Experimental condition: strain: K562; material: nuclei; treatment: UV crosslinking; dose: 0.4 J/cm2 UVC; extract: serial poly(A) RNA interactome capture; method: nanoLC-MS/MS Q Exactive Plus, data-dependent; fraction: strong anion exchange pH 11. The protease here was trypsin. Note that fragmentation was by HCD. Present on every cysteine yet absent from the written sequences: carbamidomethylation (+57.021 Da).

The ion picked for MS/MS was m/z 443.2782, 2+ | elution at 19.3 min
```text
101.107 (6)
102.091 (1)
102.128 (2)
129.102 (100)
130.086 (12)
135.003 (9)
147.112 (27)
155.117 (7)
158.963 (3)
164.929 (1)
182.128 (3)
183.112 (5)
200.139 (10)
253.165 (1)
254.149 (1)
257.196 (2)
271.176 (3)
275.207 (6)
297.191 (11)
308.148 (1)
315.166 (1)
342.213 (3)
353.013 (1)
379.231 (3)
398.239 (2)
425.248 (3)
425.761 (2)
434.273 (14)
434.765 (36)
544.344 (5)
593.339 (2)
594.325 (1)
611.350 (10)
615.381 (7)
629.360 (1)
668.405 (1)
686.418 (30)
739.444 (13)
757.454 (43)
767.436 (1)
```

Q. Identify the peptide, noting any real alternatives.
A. KAAATPAKK 0.99

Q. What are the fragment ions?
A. 147.112 = y1, 275.207 = y2, 544.344 = y5, 615.381 = y6, 686.418 = y7, 757.454 = y8, 379.231 = y8(2+), 200.139 = b2, 271.176 = b3, 342.213 = b4, 611.350 = b7, 739.444 = b8, 129.102 = y1-H2O, 130.086 = y1-NH3, 257.196 = y2-H2O, 668.405 = y7-H2O, 182.128 = b2-H2O, 183.112 = b2-NH3, 253.165 = b3-H2O, 254.149 = b3-NH3, 425.248 = b5-H2O, 593.339 = b7-H2O, 594.325 = b7-NH3, 101.107 = a1, 434.273 = precursor-H2O(2+), 434.765 = precursor-NH3(2+), 297.191 = internal PAK, 315.166 = internal AAAT, 398.239 = internal TPAK

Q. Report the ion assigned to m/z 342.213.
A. m/z 342.213 = b4; the first 4 residues (KAAA), charge 1+.

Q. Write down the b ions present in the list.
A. b2, b3, b4, b7 and b8.